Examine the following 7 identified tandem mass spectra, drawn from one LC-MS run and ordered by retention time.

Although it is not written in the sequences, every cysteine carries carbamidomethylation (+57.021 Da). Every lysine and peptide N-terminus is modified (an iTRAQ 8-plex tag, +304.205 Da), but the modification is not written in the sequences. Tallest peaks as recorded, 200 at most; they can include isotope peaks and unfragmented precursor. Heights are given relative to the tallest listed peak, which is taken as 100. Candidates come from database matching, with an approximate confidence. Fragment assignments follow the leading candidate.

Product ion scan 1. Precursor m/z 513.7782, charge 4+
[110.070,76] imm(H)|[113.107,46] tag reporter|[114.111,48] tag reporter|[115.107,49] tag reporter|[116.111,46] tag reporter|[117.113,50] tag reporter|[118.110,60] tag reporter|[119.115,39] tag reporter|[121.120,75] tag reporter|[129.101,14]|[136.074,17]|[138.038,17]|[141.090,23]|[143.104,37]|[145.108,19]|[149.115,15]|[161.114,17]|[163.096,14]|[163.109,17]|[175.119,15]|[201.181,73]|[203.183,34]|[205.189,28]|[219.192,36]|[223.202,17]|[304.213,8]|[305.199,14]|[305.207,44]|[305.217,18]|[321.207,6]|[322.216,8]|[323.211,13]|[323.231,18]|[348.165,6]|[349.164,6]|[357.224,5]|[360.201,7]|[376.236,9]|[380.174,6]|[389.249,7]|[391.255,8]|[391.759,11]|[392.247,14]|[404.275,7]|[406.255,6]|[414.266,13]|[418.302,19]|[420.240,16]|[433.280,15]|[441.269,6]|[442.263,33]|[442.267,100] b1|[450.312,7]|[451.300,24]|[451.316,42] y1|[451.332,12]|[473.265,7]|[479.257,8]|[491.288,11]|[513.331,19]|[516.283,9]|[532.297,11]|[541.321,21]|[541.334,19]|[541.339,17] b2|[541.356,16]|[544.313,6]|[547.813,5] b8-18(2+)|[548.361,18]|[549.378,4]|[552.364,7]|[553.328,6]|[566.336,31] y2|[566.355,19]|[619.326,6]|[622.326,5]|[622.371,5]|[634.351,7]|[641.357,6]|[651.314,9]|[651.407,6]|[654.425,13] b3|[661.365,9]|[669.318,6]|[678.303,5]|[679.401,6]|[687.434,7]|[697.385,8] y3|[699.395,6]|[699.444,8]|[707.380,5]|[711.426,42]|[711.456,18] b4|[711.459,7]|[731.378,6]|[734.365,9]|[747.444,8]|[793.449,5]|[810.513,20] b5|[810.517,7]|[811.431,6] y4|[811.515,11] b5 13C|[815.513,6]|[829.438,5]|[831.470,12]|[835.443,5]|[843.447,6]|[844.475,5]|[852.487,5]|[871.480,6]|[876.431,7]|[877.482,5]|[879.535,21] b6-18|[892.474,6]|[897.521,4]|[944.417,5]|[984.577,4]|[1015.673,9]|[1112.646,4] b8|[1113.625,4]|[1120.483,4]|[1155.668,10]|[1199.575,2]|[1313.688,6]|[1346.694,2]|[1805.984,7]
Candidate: HVIGVSTNENMDK
Match probability: 99%
Runners-up: none close
Modifications: only the fixed ones; Matched intensity: 39%; Protein's organism: Arachis hypogaea

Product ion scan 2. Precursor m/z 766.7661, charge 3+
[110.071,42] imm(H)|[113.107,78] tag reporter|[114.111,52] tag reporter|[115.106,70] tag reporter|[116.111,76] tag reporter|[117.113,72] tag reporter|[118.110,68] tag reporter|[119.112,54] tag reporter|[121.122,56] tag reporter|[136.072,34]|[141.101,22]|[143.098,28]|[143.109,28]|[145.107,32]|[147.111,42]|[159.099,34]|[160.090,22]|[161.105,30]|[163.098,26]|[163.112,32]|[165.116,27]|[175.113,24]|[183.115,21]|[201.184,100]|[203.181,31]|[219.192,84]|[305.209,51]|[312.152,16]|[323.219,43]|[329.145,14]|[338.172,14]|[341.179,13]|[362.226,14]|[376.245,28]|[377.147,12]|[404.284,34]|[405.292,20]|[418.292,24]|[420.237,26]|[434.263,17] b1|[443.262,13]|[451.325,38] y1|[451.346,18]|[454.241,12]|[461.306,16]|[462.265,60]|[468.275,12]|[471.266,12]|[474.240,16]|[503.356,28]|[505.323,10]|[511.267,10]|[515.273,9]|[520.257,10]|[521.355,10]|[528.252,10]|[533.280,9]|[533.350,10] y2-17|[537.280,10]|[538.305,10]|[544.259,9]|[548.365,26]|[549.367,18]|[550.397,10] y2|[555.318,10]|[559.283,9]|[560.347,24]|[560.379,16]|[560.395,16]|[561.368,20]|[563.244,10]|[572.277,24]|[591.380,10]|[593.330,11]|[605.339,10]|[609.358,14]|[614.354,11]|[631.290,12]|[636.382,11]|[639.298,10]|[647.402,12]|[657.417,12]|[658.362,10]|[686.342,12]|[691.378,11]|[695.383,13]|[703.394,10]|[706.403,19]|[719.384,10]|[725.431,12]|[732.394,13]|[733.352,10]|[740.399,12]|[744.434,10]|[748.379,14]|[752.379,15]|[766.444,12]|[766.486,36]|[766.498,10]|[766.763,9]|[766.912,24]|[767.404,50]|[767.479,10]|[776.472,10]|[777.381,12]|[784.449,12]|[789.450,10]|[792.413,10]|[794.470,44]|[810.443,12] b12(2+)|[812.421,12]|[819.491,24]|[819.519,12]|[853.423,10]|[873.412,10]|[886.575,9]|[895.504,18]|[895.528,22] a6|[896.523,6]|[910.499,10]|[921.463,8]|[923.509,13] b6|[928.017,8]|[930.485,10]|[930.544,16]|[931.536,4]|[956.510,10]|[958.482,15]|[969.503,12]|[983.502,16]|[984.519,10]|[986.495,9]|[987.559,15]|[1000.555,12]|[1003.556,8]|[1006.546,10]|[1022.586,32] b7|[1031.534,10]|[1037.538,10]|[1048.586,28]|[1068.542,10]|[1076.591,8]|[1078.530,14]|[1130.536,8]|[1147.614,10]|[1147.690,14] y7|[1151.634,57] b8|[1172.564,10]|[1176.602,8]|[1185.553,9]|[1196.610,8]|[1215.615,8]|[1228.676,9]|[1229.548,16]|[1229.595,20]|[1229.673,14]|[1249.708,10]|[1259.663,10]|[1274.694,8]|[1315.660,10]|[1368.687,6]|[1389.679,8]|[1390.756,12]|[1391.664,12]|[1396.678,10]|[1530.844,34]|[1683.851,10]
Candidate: EASALFVEAHFLEVK
Match probability: 90%
Runners-up: none close
Modifications: only the fixed ones; Matched intensity: 24%; Protein's organism: Arachis hypogaea

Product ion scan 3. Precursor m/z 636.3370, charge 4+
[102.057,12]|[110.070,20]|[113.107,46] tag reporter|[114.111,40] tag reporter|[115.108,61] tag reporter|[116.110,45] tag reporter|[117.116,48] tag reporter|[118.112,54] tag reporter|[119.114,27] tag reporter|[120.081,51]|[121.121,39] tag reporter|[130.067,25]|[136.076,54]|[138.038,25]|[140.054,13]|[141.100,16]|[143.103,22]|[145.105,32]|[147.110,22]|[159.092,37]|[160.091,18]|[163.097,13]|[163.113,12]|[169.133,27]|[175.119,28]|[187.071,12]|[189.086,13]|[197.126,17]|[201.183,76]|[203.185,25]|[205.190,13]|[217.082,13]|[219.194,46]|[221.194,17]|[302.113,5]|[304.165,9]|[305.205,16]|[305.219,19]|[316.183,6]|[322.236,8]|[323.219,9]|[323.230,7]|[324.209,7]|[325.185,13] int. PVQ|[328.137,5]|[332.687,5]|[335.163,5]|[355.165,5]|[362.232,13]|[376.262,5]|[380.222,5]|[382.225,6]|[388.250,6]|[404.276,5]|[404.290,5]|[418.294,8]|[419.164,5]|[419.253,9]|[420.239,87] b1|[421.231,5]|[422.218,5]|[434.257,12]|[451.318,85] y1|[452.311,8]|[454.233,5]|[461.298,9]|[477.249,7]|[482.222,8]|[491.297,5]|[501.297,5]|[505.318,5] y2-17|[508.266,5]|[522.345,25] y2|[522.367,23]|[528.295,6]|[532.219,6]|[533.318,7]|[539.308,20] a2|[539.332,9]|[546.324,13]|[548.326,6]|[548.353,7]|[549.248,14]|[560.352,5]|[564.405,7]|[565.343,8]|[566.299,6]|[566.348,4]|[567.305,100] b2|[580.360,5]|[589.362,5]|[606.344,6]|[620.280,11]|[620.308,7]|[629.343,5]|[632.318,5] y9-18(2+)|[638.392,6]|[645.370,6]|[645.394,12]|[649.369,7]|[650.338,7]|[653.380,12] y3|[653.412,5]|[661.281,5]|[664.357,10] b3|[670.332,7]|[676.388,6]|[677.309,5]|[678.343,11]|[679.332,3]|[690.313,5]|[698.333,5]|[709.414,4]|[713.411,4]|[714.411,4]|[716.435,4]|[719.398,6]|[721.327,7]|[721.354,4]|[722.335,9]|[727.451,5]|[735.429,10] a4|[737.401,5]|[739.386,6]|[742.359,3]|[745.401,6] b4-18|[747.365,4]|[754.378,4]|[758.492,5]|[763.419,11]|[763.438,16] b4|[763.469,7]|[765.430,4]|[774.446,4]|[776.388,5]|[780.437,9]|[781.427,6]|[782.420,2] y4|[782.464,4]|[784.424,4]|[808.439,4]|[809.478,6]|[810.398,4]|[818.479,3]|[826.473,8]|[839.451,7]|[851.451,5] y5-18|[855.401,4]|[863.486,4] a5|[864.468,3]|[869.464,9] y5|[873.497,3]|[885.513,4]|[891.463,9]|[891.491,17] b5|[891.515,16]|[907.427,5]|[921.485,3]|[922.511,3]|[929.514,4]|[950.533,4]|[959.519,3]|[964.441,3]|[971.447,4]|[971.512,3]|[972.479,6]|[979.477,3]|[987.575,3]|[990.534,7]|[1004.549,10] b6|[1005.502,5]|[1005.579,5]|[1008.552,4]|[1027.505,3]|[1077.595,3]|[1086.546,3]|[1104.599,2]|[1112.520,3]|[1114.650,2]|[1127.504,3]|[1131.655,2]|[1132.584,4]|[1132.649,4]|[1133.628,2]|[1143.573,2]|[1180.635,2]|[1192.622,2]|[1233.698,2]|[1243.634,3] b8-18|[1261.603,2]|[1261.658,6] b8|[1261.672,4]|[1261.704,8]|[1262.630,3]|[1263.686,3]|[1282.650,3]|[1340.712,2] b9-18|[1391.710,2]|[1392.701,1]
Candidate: DFPVQLQEPVSESEMAK
Match probability: 99%
Runners-up: none close
Modifications: only the fixed ones; Matched intensity: 35%

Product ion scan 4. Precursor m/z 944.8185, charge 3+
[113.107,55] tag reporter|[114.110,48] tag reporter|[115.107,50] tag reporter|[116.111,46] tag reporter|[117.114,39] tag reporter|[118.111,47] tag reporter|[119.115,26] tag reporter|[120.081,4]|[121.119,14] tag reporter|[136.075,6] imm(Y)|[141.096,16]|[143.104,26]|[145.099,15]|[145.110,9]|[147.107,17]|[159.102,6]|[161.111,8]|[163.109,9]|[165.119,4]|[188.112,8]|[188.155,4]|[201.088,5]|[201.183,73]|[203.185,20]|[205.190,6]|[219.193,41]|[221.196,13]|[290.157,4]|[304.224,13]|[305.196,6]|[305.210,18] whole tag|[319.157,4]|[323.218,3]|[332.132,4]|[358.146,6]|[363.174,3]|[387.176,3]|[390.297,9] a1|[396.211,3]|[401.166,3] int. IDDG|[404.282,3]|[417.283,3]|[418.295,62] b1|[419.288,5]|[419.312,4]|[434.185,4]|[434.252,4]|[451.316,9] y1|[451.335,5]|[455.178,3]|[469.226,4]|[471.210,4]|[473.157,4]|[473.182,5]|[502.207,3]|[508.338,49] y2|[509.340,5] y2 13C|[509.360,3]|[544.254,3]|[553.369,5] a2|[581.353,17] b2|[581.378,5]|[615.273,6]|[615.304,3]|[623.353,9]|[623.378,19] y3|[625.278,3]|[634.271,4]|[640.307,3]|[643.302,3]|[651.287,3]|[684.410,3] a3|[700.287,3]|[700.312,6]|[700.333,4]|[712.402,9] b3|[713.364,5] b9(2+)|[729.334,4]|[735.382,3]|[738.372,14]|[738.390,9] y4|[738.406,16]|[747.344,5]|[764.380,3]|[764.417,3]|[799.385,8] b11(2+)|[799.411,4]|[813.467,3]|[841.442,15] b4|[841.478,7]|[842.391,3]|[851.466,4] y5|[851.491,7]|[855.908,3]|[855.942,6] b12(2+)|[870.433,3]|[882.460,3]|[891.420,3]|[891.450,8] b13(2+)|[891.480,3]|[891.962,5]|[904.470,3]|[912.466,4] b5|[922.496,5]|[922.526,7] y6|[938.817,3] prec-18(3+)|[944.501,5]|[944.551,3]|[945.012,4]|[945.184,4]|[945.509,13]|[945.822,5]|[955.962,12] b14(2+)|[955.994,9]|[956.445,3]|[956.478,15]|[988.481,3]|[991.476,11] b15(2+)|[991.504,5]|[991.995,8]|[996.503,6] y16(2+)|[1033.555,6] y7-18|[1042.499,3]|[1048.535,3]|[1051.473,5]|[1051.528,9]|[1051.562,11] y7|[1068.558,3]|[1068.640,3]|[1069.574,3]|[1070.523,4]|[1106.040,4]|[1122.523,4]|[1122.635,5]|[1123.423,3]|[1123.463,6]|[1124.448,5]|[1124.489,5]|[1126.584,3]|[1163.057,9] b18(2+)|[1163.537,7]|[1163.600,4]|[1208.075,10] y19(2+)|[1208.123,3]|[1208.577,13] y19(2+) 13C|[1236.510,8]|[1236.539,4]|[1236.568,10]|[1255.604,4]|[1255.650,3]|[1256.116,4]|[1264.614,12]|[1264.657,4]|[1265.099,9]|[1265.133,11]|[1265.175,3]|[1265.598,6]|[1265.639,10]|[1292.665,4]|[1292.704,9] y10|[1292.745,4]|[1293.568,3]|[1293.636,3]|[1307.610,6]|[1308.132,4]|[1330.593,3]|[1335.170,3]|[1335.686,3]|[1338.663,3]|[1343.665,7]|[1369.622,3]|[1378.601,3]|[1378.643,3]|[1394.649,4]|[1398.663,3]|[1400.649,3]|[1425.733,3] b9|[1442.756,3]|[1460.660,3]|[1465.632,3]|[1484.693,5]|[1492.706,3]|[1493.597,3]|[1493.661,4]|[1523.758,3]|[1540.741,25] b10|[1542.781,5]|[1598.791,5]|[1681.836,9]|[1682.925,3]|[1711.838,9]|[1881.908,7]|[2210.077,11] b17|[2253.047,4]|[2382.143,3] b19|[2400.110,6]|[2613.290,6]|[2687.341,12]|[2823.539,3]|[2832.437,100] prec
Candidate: LYMEARPMEDGLAEAIDDGK
Match probability: 99%
Runners-up: none close
Modifications: only the fixed ones; Matched intensity: 47%

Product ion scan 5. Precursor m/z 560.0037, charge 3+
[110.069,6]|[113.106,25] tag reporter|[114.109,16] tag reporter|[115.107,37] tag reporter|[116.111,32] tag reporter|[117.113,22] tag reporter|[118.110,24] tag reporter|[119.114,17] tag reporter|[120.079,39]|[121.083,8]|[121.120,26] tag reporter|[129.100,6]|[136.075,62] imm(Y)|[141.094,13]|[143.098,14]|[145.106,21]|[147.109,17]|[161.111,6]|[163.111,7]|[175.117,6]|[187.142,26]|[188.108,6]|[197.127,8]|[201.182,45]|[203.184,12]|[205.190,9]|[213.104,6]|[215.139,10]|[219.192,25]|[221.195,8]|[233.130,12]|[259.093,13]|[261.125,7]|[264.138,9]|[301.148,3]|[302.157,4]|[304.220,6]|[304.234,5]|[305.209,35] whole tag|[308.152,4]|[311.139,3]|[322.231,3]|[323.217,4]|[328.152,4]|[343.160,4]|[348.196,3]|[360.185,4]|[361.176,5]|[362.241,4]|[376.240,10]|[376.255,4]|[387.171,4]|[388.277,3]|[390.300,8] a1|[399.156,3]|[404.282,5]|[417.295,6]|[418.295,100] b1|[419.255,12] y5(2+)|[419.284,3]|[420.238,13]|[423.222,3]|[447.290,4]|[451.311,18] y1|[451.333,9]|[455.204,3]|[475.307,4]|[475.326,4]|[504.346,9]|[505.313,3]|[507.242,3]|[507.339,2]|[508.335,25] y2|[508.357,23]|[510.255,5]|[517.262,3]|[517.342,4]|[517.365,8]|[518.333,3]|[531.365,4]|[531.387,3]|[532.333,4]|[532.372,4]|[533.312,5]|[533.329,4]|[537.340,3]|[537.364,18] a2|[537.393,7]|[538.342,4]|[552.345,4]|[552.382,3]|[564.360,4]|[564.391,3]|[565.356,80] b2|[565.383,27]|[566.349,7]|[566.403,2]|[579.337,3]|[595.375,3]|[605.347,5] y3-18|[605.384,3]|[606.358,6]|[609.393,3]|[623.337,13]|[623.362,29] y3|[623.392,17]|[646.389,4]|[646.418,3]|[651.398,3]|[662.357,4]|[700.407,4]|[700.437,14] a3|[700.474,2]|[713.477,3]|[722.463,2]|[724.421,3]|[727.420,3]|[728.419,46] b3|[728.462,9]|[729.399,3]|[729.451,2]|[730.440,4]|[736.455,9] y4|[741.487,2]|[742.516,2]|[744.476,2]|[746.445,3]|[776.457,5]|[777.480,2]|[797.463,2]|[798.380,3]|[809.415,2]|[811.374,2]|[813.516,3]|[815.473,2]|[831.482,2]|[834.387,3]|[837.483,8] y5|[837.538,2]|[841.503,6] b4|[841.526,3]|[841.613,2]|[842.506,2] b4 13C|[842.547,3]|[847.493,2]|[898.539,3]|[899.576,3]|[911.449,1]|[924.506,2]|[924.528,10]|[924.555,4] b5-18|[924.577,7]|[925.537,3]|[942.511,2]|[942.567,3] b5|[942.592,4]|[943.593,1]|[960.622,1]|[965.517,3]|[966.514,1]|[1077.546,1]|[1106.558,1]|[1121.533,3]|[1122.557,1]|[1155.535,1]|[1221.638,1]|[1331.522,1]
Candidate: LFYLTIDGK
Match probability: 99%
Runners-up: none close
Modifications: only the fixed ones; Matched intensity: 45%

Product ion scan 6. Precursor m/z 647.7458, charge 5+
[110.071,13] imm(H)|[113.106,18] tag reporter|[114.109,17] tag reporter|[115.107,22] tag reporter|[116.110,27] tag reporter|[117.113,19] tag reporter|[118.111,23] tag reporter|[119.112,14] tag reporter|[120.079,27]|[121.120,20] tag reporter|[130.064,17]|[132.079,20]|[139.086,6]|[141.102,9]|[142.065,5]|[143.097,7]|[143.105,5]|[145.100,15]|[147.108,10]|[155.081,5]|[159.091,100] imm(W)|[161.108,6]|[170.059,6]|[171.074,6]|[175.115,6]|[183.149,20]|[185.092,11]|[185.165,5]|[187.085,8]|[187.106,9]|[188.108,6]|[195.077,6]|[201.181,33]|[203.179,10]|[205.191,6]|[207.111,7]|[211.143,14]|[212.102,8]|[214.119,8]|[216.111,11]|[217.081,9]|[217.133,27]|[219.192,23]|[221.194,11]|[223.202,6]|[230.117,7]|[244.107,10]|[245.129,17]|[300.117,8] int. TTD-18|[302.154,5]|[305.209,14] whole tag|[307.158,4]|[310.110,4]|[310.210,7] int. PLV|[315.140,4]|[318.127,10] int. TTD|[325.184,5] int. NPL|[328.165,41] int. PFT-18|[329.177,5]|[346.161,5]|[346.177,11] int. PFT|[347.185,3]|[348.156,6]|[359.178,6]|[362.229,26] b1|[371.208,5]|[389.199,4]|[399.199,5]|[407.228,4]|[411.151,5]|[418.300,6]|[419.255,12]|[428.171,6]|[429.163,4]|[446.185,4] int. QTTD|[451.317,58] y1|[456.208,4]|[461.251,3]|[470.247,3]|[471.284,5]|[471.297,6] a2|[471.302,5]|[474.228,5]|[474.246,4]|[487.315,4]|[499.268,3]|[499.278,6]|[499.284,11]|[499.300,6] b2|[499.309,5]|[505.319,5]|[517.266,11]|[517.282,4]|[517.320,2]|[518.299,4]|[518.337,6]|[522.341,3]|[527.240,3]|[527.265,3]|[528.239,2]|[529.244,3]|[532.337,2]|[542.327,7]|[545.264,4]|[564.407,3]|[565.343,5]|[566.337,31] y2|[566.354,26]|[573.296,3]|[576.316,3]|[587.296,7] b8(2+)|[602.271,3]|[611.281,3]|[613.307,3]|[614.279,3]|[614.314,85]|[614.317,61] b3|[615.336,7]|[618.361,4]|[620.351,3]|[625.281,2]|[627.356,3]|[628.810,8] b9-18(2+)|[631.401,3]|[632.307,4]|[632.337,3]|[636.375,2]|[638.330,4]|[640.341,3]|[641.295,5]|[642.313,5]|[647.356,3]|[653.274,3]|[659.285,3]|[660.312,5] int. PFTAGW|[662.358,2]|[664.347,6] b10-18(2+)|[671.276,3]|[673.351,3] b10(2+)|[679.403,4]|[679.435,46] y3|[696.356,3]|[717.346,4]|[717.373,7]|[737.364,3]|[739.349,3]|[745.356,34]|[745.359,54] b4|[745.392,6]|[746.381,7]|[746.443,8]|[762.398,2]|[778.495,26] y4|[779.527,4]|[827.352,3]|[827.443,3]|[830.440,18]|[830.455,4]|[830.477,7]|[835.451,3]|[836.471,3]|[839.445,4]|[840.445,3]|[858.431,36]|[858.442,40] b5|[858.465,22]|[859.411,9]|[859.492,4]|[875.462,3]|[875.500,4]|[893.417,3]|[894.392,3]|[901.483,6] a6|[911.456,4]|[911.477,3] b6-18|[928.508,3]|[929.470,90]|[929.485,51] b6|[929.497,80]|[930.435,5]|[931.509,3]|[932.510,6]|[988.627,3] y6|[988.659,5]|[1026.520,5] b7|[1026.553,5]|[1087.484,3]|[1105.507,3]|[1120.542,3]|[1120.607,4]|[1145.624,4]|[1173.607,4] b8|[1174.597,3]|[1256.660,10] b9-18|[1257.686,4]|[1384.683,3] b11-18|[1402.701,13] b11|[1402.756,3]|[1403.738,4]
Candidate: GHDMLAPFTAGWQTTDVNPLVIDK
Match probability: 99%
Runners-up: none close
Modifications: only the fixed ones; Matched intensity: 40%

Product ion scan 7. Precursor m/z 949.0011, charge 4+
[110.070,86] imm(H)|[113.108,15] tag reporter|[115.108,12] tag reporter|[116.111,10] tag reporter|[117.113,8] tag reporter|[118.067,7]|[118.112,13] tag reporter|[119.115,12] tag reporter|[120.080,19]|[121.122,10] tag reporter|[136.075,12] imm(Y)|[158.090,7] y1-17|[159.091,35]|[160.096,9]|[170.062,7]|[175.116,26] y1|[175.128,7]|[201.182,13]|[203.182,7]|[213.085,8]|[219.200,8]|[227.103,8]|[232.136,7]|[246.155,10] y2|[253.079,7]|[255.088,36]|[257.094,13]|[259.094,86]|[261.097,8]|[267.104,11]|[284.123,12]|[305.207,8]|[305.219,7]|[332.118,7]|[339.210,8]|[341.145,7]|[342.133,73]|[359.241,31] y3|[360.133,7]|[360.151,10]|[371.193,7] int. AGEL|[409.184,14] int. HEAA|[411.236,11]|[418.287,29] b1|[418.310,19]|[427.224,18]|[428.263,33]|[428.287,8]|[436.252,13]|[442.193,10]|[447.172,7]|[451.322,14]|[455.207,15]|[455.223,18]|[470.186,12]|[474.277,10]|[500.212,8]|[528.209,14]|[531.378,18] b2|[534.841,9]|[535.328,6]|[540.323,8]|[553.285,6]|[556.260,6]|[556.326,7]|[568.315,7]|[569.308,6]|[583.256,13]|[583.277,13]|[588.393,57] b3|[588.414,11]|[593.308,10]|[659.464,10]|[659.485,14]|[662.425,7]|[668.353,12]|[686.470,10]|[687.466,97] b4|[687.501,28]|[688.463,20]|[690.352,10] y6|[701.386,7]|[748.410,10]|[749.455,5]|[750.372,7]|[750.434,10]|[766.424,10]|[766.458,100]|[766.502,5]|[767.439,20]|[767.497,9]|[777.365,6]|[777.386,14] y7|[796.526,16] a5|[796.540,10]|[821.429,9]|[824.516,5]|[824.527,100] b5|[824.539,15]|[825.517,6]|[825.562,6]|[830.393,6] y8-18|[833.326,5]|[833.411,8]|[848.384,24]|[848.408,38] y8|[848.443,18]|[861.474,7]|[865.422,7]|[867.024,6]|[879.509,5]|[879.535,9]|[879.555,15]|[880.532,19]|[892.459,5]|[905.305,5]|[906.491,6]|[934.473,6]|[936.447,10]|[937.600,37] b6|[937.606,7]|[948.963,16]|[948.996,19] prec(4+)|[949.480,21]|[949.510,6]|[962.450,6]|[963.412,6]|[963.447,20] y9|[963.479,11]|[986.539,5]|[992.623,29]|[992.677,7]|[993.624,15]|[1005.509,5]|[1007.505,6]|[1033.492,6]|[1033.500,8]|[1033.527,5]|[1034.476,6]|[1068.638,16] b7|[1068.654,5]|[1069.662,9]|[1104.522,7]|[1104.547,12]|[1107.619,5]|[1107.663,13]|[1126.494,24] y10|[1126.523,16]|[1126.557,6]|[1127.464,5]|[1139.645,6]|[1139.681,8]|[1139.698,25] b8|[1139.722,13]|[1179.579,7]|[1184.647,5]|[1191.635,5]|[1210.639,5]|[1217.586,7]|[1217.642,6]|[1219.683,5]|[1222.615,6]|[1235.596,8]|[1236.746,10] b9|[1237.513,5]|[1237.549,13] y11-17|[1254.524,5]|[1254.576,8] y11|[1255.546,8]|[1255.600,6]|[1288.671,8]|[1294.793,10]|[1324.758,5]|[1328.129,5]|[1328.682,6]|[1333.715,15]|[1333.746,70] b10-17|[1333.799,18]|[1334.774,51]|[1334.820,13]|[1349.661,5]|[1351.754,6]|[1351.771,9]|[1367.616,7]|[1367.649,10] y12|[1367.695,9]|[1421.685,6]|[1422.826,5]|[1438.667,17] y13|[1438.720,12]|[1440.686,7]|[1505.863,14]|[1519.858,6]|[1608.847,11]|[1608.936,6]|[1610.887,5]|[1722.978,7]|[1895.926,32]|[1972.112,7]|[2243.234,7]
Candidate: ILGVHIMAPNAGELIHEAAIALQYDASSEDIAR
Match probability: 99%
Runners-up: none close
Modifications: only the fixed ones; Matched intensity: 33%

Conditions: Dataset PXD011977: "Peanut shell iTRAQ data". Species sampled: Arachis hypogaea. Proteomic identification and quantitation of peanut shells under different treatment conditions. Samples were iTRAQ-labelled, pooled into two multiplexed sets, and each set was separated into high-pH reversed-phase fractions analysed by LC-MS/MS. Recorded for this sample: run type: fraction series; material: shell; extract: high-pH reversed-phase peptide fraction; itraq channels: mixed treatment conditions. Protein cleavage by trypsin. Instrument | TripleTOF 5600.